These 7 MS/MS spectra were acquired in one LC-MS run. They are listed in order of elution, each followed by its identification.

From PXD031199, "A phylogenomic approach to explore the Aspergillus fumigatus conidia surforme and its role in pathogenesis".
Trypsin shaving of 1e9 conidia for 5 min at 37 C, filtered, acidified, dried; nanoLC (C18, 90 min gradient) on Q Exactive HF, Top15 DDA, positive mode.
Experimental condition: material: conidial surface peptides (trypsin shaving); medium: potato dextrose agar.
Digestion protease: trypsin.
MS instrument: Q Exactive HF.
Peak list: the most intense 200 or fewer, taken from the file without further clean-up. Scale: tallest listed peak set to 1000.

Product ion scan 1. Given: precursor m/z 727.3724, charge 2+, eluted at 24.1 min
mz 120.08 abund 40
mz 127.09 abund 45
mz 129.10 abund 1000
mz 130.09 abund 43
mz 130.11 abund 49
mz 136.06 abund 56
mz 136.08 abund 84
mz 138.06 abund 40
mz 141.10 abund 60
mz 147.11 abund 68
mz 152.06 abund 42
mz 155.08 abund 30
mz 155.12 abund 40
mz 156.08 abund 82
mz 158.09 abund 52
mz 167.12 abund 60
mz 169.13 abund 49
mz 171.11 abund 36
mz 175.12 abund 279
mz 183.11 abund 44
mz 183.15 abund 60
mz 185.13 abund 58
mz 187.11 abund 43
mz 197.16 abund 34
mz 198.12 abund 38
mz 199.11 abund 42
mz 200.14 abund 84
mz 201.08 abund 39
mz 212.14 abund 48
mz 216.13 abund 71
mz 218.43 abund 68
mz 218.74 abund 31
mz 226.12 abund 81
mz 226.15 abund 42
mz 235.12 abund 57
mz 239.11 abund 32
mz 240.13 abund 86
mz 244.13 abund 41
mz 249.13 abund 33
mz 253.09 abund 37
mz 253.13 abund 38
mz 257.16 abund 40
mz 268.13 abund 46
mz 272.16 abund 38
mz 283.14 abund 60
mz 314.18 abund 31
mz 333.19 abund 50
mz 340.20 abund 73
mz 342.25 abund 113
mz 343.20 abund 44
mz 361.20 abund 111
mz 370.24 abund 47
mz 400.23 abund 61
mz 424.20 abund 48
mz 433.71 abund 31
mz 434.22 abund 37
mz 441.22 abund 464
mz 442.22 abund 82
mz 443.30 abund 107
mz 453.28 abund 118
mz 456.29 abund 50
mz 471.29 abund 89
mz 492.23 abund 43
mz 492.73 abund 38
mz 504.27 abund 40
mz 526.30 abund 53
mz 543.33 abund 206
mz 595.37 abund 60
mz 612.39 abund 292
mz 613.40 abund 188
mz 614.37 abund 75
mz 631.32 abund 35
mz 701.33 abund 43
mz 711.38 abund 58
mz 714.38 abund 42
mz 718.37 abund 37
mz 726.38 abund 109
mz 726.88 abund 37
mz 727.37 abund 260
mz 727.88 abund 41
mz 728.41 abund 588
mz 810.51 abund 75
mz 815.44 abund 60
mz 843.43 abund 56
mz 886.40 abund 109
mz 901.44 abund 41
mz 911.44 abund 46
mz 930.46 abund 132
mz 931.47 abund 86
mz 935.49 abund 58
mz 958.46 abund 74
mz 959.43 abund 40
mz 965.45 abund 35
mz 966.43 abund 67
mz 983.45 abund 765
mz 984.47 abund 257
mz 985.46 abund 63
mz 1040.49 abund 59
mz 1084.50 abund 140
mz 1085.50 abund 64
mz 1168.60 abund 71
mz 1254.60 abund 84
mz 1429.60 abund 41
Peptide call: KAGLTPGATTDHER
Probability correct: 99%
Mods: none; Cleavages seen: 7 of 13
Explained peaks:
- 983.45: y9
- 441.22: y3
- 175.12: y1
- 727.37: precursor^2+
- 1084.50: y10
- 453.28: b5-H2O
- 342.25: a4
- 886.40: y8
- 443.30: a5
- 471.29: b5
- 240.13: b3-NH3
- 1254.60: y12
- 200.14: b2
- 442.22: y3 isotope
- 226.12: internal PGA
- 966.43: y9-NH3
- 1085.50: y10 isotope
- 158.09: y1-NH3
- 424.20: y3-NH3
- 370.24: b4
- 183.11: b2-NH3
- 343.20: internal AGLT
- 492.23: y9^2+
- 727.88: precursor^2+ isotope
- 257.16: b3
- 492.73: y9^2+ isotope
- 718.37: precursor-H2O^2+
- 631.32: b13-H2O^2+
- 965.45: y9-H2O

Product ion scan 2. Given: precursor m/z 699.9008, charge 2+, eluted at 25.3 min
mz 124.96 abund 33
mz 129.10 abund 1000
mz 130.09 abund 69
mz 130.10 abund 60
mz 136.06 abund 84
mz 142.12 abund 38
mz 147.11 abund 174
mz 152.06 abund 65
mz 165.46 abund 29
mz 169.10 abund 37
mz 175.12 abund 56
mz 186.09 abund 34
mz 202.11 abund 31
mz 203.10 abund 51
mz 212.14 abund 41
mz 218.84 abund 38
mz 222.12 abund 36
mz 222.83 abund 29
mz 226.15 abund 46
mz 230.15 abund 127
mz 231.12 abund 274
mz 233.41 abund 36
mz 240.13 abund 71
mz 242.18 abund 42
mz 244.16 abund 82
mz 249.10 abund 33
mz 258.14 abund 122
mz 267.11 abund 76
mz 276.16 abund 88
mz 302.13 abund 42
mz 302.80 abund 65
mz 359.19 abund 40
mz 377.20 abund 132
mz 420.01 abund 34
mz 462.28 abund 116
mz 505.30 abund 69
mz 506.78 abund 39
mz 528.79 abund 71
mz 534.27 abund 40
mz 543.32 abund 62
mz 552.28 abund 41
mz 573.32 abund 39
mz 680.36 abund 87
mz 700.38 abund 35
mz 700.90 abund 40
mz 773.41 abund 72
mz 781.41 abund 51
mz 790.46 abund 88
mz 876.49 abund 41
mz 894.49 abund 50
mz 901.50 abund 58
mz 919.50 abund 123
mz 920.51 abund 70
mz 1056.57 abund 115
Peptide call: LTKHEATLKTEK
Probability correct: 99%
Mods: none; Cleavages seen: 9 of 11
Explained peaks:
- 129.10: y1-H2O
- 147.11: y1
- 377.20: y3
- 919.50: y8
- 258.14: y2-H2O
- 462.28: b4-H2O
- 1056.57: y9
- 276.16: y2
- 790.46: y7
- 680.36: b6
- 528.79: y9^2+
- 920.51: y8 isotope
- 130.09: y1-NH3
- 505.30: y4
- 130.10: y1-H2O isotope
- 901.50: y8-H2O
- 781.41: b7
- 894.49: b8
- 302.13: internal EAT
- 876.49: b8-H2O
- 359.19: y3-H2O

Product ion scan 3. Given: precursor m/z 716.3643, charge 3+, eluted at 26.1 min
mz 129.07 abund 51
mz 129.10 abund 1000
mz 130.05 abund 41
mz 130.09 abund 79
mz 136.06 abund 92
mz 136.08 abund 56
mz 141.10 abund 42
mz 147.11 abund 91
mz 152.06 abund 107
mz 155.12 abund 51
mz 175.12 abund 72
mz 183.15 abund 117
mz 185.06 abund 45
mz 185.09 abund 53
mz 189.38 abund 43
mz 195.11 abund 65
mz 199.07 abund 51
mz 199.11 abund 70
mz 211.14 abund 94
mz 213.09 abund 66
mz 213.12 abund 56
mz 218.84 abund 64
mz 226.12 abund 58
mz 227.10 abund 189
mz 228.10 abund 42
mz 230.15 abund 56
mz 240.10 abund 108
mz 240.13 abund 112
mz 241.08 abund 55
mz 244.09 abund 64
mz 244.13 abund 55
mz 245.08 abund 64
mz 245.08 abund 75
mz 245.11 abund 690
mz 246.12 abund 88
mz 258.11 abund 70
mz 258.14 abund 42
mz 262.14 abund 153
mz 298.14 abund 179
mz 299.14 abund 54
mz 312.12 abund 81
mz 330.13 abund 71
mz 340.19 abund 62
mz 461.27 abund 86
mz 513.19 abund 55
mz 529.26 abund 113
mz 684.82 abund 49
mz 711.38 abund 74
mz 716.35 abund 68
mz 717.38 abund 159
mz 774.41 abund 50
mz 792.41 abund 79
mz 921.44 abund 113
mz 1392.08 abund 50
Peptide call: KEEAAPIEETKETTEAKDK
Probability correct: 90%
Mods: none; Cleavages seen: 7 of 18
Explained peaks:
- 129.10: y1-H2O
- 245.11: y2-NH3
- 262.14: y2
- 921.44: y8
- 529.26: b5
- 240.13: b2-H2O
- 147.11: y1
- 246.12: y2-NH3 isotope
- 461.27: y4
- 312.12: internal EEA-H2O
- 792.41: y7
- 130.09: y1-NH3
- 330.13: internal EEA
- 340.19: internal PIE
- 230.15: a2
- 244.13: y2-H2O
- 185.09: b3-H2O^2+
- 258.14: b2

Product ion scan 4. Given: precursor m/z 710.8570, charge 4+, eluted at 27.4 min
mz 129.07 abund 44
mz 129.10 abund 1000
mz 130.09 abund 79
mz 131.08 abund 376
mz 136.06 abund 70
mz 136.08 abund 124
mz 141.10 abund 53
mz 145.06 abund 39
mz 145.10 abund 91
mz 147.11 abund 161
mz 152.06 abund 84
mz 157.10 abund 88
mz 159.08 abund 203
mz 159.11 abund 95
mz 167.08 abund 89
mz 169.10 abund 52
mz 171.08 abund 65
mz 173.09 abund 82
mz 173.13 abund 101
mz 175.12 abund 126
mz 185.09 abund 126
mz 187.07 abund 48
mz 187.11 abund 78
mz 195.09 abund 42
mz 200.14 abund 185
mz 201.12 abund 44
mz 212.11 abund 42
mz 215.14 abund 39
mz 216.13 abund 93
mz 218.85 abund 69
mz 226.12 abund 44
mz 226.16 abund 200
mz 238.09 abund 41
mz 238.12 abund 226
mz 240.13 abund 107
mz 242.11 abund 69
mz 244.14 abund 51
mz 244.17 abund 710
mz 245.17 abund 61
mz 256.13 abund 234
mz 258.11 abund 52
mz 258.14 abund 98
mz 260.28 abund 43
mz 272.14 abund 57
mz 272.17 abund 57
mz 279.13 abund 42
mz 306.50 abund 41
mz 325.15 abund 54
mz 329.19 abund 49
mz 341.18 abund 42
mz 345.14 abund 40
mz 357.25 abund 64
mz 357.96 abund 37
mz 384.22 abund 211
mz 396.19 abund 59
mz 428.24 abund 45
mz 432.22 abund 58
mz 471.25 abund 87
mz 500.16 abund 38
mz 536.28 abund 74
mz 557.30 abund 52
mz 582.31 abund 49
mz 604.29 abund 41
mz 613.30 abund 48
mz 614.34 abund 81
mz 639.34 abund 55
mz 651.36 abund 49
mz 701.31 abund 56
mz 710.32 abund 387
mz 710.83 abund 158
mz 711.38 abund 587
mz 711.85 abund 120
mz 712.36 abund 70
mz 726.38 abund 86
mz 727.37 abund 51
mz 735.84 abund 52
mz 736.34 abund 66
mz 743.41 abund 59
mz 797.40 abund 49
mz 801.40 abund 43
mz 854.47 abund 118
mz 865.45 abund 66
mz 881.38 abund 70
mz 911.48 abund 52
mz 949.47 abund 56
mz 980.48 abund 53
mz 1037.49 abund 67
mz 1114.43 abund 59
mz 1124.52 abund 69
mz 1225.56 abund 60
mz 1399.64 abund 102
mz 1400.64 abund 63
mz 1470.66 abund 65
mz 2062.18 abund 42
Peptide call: SAPSAKPSASKTASVASSTSGDNHQELPK
Probability correct: 99%
Mods: none; Cleavages seen: 17 of 28
Explained peaks:
- 129.10: y1-H2O
- 244.17: y2
- 131.08: a2
- 256.13: b3
- 238.12: b3-H2O
- 384.22: internal PSAK
- 159.08: b2
- 226.16: y2-H2O
- 147.11: y1
- 240.13: internal ASV-H2O
- 1399.64: y13
- 258.14: internal ASV
- 471.25: internal PSASK
- 726.38: b8
- 614.34: y5
- 130.09: y1-NH3
- 1124.52: y10
- 1037.49: y9
- 736.34: y14^2+ isotope
- 865.45: y7
- 1470.66: y14
- 357.25: y3
- 1400.64: y13 isotope
- 245.17: y2 isotope
- 1225.56: y11
- 396.19: b5-H2O
- 639.34: b7
- 325.15: b4-H2O
- 980.48: y8
- 557.30: b12^2+
- 735.84: y14^2+
- 727.37: b8 isotope
- 797.40: b9
- 613.30: y11^2+
- 604.29: y11-H2O^2+

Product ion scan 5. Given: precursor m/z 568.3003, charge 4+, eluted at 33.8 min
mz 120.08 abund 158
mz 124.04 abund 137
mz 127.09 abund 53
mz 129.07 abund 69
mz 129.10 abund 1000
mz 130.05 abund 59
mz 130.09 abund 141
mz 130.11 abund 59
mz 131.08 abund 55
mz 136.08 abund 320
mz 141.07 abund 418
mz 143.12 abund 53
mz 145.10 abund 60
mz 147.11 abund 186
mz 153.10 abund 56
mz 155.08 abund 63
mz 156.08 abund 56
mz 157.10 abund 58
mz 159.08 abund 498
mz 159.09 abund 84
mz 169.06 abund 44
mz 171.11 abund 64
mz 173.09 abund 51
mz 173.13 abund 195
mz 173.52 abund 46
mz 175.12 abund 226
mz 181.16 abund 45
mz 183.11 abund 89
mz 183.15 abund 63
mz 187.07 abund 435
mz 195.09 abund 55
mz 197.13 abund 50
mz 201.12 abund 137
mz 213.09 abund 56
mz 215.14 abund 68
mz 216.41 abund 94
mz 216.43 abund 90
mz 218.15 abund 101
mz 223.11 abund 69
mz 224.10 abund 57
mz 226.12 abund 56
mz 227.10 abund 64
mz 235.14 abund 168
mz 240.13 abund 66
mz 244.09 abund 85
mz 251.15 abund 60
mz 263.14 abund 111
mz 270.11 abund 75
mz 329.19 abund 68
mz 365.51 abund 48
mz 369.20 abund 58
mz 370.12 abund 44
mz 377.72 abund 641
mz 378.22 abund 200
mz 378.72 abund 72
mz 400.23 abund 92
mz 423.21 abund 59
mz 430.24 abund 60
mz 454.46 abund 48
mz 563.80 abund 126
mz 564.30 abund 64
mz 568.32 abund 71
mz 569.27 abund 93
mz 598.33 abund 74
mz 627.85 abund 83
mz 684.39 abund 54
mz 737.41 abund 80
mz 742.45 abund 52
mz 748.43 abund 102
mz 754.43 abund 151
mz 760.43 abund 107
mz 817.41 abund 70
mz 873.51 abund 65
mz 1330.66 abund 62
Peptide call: GEGETDSVKLKGTVDPTRPQR
Probability correct: 99%
Mods: none; Cleavages seen: 10 of 20
Explained peaks:
- 377.72: y6^2+
- 159.08: a2
- 187.07: b2
- 175.12: y1
- 378.22: y6^2+ isotope
- 754.43: y6
- 563.80: y10^2+
- 748.43: y13^2+
- 400.23: y3
- 244.09: b3
- 627.85: y11^2+
- 737.41: y6-NH3
- 378.72: y6^2+ 2nd isotope
- 329.19: y5^2+
- 564.30: y10^2+ isotope
- 369.20: y6-NH3^2+
- 684.39: y12^2+
- 169.06: b2-H2O

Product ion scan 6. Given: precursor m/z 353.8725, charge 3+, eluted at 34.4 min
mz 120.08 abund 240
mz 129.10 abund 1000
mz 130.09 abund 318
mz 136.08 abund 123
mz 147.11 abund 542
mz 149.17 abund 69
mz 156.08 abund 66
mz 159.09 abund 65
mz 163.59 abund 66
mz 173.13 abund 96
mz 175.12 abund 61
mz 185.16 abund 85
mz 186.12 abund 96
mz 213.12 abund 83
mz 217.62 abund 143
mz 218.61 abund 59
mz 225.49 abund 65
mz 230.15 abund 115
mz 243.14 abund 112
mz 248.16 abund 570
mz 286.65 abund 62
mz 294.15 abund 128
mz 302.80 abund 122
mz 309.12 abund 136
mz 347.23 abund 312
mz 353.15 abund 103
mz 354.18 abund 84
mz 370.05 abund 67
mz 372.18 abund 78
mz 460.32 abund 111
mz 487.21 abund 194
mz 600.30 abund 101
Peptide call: GGKEDLLVTK
Probability correct: 99%
Mods: none; Cleavages seen: 7 of 9
Explained peaks:
- 129.10: y1-H2O
- 248.16: y2
- 147.11: y1
- 130.09: y1-NH3
- 347.23: y3
- 487.21: b5
- 230.15: y2-H2O
- 243.14: b3
- 460.32: y4
- 600.30: b6
- 186.12: internal GK
- 372.18: b4

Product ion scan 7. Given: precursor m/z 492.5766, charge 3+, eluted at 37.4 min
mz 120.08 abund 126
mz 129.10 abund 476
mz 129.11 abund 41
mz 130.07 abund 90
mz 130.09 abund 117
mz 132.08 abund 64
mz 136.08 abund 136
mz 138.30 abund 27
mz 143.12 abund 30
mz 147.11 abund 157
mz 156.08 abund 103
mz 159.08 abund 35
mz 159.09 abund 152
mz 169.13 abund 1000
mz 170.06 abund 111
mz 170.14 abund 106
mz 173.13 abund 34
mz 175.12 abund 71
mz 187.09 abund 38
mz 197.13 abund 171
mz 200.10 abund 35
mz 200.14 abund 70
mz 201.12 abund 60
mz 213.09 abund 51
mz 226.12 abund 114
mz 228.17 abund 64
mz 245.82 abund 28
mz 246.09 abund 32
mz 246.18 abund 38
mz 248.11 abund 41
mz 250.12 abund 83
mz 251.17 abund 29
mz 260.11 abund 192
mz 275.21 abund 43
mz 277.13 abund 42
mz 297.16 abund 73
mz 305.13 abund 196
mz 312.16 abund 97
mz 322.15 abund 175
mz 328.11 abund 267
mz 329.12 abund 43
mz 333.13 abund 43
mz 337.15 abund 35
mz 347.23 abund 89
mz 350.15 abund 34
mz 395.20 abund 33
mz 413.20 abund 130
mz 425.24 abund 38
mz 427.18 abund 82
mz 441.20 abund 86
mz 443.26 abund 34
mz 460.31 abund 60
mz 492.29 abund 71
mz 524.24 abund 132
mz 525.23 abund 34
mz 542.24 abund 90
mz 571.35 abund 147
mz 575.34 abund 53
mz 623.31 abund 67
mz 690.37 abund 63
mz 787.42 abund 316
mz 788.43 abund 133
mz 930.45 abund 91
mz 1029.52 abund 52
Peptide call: WYPVDDEPQAKK
Probability correct: 99%
Mods: none; Cleavages seen: 6 of 11
Explained peaks:
- 129.10: y1-H2O
- 322.15: a2
- 147.11: y1
- 159.09: immonium W
- 571.35: y5
- 136.08: immonium Y
- 130.09: y1-NH3
- 930.45: y8
- 1029.52: y9
- 275.21: y2
- 350.15: b2